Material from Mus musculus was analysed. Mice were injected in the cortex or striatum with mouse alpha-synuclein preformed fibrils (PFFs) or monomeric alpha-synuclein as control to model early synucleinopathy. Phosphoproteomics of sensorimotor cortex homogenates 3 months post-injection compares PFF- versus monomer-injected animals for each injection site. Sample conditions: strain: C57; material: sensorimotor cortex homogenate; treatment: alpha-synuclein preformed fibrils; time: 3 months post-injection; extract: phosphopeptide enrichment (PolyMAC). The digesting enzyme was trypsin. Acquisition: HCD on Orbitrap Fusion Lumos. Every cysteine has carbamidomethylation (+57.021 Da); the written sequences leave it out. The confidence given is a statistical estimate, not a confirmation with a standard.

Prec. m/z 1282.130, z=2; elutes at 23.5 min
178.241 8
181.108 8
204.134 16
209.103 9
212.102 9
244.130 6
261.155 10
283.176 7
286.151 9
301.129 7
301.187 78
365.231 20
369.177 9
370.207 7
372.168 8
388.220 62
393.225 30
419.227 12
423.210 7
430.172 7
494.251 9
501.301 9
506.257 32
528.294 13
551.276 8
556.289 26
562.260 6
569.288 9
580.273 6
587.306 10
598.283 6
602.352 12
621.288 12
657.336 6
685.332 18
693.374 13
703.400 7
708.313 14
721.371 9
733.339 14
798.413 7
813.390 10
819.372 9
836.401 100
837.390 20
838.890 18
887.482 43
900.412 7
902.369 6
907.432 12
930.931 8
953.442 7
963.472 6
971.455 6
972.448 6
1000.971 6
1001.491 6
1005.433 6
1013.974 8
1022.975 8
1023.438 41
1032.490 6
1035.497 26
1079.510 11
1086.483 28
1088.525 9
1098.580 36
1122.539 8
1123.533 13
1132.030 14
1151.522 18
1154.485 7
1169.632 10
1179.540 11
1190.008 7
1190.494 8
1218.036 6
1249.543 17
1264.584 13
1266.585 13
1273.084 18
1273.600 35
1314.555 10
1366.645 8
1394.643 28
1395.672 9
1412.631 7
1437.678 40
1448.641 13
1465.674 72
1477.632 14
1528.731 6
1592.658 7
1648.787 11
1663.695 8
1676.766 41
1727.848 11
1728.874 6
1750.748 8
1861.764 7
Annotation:
y2 +GK: 204.134
y3 +P: 301.187
y4 +S: 388.220
y5 +I: 501.301
y6 +T: 602.352
y7 +T: 703.400
y9 +PS: 887.482
y11 +PN: 1098.580
y12 +A: 1169.632
y18: 1727.848
b2 +RE: 286.151
b3 +H: 423.210
b4 +A: 494.251
b6 +NI: 721.371
b7 +D: 836.401
b8 +A: 907.432
b9 +Q: 1035.497
b10 +S: 1122.539
b11 +G: 1179.540
b12 +S: 1266.585
b13 +Q: 1394.643
b14 +A: 1465.674
b14^2: 733.339
b16 +PN: 1676.766
b16^2: 838.890
b18^2 +PS: 930.931
b21^2 +TTI: 1088.525
b22^2 +S: 1132.030
y3-H2O: 283.176
y4-H2O: 370.207
b7-NH3: 819.372
b12-NH3: 1249.543
b14-NH3: 1448.641
b19-H2O^2: 972.448
b20-H2O^2: 1022.975
b21-H2O^2: 1079.510
b22-NH3^2: 1123.533
a6: 693.374
a13: 1366.645
a14: 1437.678
a16: 1648.787
precursor-NH3^2: 1273.600
int. HA-CO: 181.108
int. HA: 209.103
int. PN: 212.102
int. PSTTIS: 587.306
int. PNPSTT: 598.283
Candidate: REHANIDAQSGSQAPNPSTTISPGK, high, 99%
Modified residues: none
Elemental formula: C105H171N35O40
Monoisotopic mass: 2562.2423 Da
Intensity explained: 61%
Bond coverage: 19 of 24
Residues the ladder does not order: R1-E2, N5-I6, P15-N16, P17-S18, G24-K25